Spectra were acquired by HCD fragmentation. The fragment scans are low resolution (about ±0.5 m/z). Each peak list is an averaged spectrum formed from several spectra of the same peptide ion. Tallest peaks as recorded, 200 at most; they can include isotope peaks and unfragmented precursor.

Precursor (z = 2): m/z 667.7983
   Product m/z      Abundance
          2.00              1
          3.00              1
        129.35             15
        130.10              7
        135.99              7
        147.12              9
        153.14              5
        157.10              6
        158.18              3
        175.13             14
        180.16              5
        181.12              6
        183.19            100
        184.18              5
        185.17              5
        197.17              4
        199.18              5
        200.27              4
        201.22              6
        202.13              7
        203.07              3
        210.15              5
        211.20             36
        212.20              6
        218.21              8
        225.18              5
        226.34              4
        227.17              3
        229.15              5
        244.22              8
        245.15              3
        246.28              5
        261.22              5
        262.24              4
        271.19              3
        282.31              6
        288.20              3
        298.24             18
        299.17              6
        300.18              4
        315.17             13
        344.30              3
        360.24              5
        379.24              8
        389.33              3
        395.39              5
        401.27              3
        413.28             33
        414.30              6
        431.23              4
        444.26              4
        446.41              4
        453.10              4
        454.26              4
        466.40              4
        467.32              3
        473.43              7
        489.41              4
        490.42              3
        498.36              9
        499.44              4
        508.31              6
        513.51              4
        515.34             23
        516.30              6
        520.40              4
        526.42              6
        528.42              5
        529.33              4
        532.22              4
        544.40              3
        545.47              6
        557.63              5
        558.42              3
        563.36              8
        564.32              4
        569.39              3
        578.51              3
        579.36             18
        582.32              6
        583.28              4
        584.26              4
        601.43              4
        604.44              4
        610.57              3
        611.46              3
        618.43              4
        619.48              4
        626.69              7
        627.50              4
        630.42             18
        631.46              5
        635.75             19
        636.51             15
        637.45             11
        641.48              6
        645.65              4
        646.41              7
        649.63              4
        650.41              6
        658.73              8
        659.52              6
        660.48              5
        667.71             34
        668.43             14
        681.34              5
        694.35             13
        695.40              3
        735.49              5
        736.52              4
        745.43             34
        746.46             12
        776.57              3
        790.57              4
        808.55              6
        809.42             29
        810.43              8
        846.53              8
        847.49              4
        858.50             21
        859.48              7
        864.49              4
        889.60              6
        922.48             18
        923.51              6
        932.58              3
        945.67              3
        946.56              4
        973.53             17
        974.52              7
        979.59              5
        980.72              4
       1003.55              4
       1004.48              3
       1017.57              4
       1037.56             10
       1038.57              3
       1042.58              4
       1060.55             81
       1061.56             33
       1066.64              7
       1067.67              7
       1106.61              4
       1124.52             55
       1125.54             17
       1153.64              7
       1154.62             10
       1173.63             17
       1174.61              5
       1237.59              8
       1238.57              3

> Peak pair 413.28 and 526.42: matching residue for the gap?
Observed 113.14, residue mass 113.08, matched to leucine or isoleucine (L/I).

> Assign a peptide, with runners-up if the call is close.
PLSDIDDAEGM(ox)R (confident, 99%)

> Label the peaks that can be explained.
175.13 y1; 379.24 y3; 579.36 y5; 694.35 y6; 922.48 y8; 1037.56 y9; 1124.52 y10; 1237.59 y11; 211.20 b2; 298.24 b3; 413.28 b4; 526.42 b5; 183.19 a2; 498.36 a5; 809.42 y7 or b8-H2O; 414.30 b4 M+1; 695.40 y6 M+1; 923.51 y8 M+1; 1038.57 y9 M+1; 1125.54 y10 M+1; 1238.57 y11 M+1

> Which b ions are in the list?
b2, b3, b4 and b5.

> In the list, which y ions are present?
y1, y3, y5, y6, y8, y9, y10 and y11.

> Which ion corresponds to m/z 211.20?
The m/z 211.20 peak is b2, meaning the first 2 residues (PL), charge 1+.